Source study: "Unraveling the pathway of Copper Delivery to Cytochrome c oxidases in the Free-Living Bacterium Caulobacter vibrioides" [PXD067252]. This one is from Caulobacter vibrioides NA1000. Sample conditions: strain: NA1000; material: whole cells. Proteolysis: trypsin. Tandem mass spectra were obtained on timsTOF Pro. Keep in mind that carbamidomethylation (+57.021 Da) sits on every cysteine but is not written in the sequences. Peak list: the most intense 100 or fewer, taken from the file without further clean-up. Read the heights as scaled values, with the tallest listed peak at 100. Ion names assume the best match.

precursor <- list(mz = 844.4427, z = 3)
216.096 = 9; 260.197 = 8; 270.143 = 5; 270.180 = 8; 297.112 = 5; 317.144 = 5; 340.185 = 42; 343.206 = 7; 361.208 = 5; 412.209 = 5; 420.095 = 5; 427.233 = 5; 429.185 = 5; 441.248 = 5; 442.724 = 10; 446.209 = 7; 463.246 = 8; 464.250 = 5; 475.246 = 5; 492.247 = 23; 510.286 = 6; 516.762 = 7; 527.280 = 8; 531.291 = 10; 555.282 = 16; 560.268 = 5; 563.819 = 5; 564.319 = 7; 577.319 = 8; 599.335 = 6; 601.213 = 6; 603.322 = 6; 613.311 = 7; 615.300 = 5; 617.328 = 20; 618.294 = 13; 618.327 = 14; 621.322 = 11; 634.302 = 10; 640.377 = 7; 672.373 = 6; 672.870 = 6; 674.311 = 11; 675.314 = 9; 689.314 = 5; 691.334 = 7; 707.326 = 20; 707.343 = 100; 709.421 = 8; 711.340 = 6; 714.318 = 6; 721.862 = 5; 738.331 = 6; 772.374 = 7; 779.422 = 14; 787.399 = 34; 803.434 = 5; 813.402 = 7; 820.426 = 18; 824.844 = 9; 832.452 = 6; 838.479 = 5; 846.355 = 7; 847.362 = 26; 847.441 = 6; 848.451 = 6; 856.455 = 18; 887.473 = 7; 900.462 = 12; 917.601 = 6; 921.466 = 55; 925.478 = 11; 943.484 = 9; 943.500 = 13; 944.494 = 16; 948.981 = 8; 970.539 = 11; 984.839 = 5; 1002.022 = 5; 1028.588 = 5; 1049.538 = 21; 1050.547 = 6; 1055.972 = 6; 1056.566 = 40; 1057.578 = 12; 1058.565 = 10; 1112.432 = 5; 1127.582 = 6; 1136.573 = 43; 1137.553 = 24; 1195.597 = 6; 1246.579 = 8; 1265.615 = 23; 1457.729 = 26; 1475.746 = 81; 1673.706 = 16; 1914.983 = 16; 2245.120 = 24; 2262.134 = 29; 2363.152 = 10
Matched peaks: 361.208 y3 +VDK; 492.247 y4 +M; 707.343 y6 +SQ; 820.426 y7 +I; 921.466 y8 +T; 1049.538 y9 +Q; 1136.573 y10 +S; 1265.615 y11 +E; 1475.746 y13 +PI; 1914.983 y18; 2262.134 y21 +PYS; 270.180 b3 +VGI; 617.328 b6 +PYS; 943.484 b10; 1056.566 b11 +L; 516.762 y9-NH3++; 560.268 y10-NH3++; 1457.729 y13-H2O; 900.462 y17-H2O++; 948.981 y18-H2O++; 2245.120 y21-NH3; 925.478 b10-H2O; 216.096 int(SQ); 270.143 int(PAT); 317.144 int(SQT); 340.185 int(PIE); 446.209 int(SQMV); 618.327 b6 isotope; 1050.547 y9 isotope; 1057.578 b11 isotope
Suggested sequence: VGIPYSPATGLPIESQTISQMVDK - 0.99
Modifications: none | Calculated monoisotopic mass: 2530.2989 Da | Precursor mass error: +2.9 ppm | Share of listed intensity explained: 53% | Backbone bonds with an ion: 12 of 23 | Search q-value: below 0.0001 | Taxon: Caulobacter vibrioides | Precursor neutral mass: 2530.306 Da | Order taken from the database: V1-I3, P4-S6, P7-G10, P12-I13, S19-Q20, V22-K24